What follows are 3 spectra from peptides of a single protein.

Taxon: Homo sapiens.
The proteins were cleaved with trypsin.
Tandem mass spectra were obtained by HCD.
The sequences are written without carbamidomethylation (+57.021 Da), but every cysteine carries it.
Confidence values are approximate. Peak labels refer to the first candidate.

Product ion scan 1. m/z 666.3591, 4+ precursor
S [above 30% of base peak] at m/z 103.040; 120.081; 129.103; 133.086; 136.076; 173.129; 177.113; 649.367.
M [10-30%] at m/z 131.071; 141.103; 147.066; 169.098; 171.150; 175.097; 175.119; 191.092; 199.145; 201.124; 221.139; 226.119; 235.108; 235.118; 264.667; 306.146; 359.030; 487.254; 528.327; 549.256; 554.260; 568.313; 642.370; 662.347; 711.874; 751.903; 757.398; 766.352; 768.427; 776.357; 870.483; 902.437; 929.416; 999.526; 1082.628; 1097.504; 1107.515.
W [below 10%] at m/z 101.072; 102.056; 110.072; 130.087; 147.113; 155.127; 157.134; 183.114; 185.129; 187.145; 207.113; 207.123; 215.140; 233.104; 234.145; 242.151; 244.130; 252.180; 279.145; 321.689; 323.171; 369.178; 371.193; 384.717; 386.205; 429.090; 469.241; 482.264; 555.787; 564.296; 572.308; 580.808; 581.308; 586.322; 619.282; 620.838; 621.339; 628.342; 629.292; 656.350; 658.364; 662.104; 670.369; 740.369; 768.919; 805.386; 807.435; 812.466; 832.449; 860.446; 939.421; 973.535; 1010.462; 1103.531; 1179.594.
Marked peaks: 101.072 [imm Q], 102.056 [imm E], 120.081 [imm F], 136.076 [imm Y], 175.119 [y1], 226.119 [b2-H2O], 244.130 [b2], 264.667 [y5(2+)], 321.689 [y6(2+)], 371.193 [int. LQE], 528.327 [y5], 555.787 [y10-NH3(2+)], 564.296 [y10(2+)], 580.808 [b10(2+)], 581.308 [b10(2+) iso1], 620.838 [y11(2+)], 621.339 [y11(2+) iso1], 642.370 [y6], 662.104 [p-NH3(4+)], 662.347 [b11(2+)], 670.369 [y12(2+)], 711.874 [b12(2+)], 740.369 [y7-NH3], 751.903 [y13(2+)], 757.398 [y7], 805.386 [b7], 832.449 [b14(2+)], 870.483 [y8], 999.526 [y9]
Peptide matches:
- DKNSVNFKNIYVLQELDNPGAKR - 0.99

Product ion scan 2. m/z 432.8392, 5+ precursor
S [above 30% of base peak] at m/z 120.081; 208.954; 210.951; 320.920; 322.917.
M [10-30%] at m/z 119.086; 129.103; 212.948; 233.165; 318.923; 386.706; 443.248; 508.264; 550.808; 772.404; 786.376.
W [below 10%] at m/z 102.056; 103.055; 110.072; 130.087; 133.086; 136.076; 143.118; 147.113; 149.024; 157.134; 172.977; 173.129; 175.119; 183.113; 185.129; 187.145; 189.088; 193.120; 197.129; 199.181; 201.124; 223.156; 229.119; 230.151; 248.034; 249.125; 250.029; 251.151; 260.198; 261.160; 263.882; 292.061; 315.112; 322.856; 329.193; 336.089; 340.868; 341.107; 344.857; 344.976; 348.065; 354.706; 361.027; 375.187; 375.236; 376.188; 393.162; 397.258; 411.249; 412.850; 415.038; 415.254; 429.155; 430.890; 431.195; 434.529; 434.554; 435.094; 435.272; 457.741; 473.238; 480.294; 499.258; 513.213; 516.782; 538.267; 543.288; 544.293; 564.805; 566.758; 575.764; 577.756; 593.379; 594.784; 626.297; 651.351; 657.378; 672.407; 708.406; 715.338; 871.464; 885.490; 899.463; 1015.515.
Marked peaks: 110.072 [imm H], 120.081 [imm F], 129.103 [y1-H2O], 130.087 [y1-NH3], 147.113 [y1], 230.151 [b2], 260.198 [y2], 329.193 [y5(2+)], 344.857 [y8(3+)], 354.706 [y6-CH4SO(2+)], 376.188 [int. FLD], 386.706 [y6(2+)], 397.258 [y3], 411.249 [y7-CH4SO(2+)], 443.248 [y7(2+)], 473.238 [b5], 480.294 [y4-CH4SO], 499.258 [b10-H2O(2+)], 508.264 [b10(2+)], 513.213 [int. DLM[+15.9949]H], 516.782 [y8(2+)], 544.293 [y4], 564.805 [b11(2+)], 593.379 [y5-CH4SO], 657.378 [y5], 708.406 [y6-CH4SO], 772.404 [y6], 885.490 [y7], 1015.515 [b10]
Peptide matches:
- TKAGDLRDTGIFLDLM[+15.9949]HLK - 0.99

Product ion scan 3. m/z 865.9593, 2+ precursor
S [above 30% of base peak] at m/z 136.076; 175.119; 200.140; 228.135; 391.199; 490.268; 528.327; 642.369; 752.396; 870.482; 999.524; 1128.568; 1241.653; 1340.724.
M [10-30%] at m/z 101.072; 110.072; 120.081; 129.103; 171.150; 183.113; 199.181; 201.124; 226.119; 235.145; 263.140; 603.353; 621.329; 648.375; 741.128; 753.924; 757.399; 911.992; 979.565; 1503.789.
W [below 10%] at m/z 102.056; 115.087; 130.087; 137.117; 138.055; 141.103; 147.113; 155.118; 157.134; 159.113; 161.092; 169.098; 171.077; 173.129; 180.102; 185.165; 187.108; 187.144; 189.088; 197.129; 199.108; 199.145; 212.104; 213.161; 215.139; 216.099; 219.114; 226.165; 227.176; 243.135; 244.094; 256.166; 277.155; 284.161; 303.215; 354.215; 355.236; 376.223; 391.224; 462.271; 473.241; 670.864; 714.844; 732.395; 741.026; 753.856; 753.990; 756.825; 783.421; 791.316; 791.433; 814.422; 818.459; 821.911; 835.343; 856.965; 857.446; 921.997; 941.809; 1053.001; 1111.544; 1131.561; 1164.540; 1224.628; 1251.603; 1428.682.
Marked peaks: 102.056 [imm E], 136.076 [imm Y], 175.119 [y1], 185.165 [int. VL-CO], 200.140 [a2], 212.104 [int. NP], 213.161 [int. VL], 215.139 [int. LQ[+0.9840]-CO], 226.119 [int. PGA], 228.135 [b2], 235.145 [int. YV-CO], 243.135 [int. LQ[+0.9840]], 263.140 [int. YV], 277.155 [int. IY], 303.215 [y2], 354.215 [int. PGAK], 376.223 [int. IYV], 391.199 [b3], 462.271 [a4], 473.241 [b4-NH3], 490.268 [b4], 528.327 [y5], 603.353 [b5], 621.329 [y11(2+)], 642.369 [y6], 670.864 [y12(2+)], 732.395 [b6], 752.396 [y13(2+)], 757.399 [y7], 857.446 [p-NH3(2+)], 870.482 [y8], 999.524 [y9], 1111.544 [y10-NH3], 1128.568 [y10], 1224.628 [y11-NH3], 1241.653 [y11], 1340.724 [y12], 1503.789 [y13]
Peptide matches:
- NIYVLQ[+0.9840]ELDNPGAKR - 0.99

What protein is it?
X-ray repair cross-complementing protein 6 (XRCC6, P12956).

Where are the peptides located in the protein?
DKNSVNFKNIYVLQELDNPGAKR (93-115), NIYVLQELDNPGAKR (101-115), TKAGDLRDTGIFLDLMHLK (188-206).

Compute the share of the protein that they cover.
42/609 residues (7%).